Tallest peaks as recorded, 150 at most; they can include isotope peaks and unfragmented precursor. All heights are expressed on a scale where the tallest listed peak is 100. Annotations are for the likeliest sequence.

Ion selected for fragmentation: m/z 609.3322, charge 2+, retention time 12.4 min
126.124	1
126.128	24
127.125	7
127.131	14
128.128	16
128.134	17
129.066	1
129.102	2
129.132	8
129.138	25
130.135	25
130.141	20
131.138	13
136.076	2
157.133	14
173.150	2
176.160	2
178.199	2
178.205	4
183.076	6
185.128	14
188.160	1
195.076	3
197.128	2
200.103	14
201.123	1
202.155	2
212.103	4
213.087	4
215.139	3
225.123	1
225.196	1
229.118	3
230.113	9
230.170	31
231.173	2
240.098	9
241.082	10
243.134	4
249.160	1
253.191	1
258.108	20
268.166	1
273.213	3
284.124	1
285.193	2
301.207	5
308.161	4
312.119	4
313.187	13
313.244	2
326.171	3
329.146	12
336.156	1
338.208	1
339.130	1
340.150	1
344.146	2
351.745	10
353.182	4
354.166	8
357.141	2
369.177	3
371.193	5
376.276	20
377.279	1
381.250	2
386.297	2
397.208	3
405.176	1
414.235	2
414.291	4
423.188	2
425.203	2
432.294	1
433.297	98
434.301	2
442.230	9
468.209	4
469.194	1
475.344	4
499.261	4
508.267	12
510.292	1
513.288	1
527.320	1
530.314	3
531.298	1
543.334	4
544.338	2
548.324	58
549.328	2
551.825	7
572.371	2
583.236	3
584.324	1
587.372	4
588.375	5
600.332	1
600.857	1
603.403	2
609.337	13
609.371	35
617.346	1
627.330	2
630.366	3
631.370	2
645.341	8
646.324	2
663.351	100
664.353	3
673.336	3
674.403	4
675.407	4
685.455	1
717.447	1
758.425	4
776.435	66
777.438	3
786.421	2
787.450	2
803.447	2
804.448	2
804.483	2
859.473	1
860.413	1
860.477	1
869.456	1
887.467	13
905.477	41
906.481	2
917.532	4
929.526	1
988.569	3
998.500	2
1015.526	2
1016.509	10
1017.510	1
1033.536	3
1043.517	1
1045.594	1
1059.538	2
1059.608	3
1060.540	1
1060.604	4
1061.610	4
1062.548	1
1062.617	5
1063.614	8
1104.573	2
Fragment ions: 376.28 y1 +K(+229.16); 433.30 y2 +G; 548.32 y3 +D; 663.35 y4 +D; 776.44 y5 +L; 905.48 y6 +E; 1033.54 y7 +Q; 1104.57 y8 +A; 185.13 b2 +LA; 313.19 b3 +Q; 442.23 b4 +E; 530.31 y3-H2O; 531.30 y3-NH3; 645.34 y4-H2O; 646.32 y4-NH3; 758.43 y5-H2O; 887.47 y6-H2O; 1015.53 y7-H2O; 1016.51 y7-NH3; 508.27 y7-H2O^2+; 425.20 b4-NH3; 157.13 a2; 285.19 a3; 414.24 a4; 600.33 parent-H2O^2+; 200.10 int(AQ); 201.12 int(LD-CO); 215.14 int(EL-CO); 225.12 int(EL-H2O); 229.12 int(LD); 230.11 int(QE-CO); 240.10 int(QE-H2O); 243.13 int(EL); 258.11 int(QE); 329.15 int(AQE); 344.15 int(LDD); 353.18 int(QEL-H2O); 371.19 int(QEL); 230.17 cleaved tag; 126.12 reporter; 126.13 reporter; 127.13 reporter; 127.13 reporter; 128.13 reporter; 128.13 reporter; 129.13 reporter; 129.14 reporter; 130.14 reporter; 130.14 reporter; 131.14 reporter; 231.17 cleaved tag iso1; 377.28 y1 iso1; 434.30 y2 iso1; 549.33 y3 iso1; 664.35 y4 iso1; 777.44 y5 iso1; 906.48 y6 iso1; 1017.51 y7-NH3 iso1
Leading candidate: LAQELDDGK(+229.16)
Confidence in the match: high, 99%
Calculated monoisotopic mass: 1216.6502 Da
Bond coverage: 8 of 8
Protein: Phosphoacetylglucosamine mutase (Pgm3, Q9CYR6)
Protein positions: 390-398
Species: Mus musculus
Measured neutral mass: 1216.650 Da
Order not fixed by the main ion series: none

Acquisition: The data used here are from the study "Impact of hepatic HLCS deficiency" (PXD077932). The sample was prepared from Mus musculus. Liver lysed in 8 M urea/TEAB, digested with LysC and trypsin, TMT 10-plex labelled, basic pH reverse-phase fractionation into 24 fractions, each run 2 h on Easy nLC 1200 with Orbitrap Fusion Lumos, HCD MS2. Sample conditions: run type: fraction series; material: liver; genotype: Hlcs floxed; time: 24 h fasted; tmt mix: eGFP-injected control and iCre-injected Hlcs liver knockout; fraction: 1. Proteins were digested with trypsin. Fragment spectra were generated by HCD and measured on Orbitrap Fusion Lumos.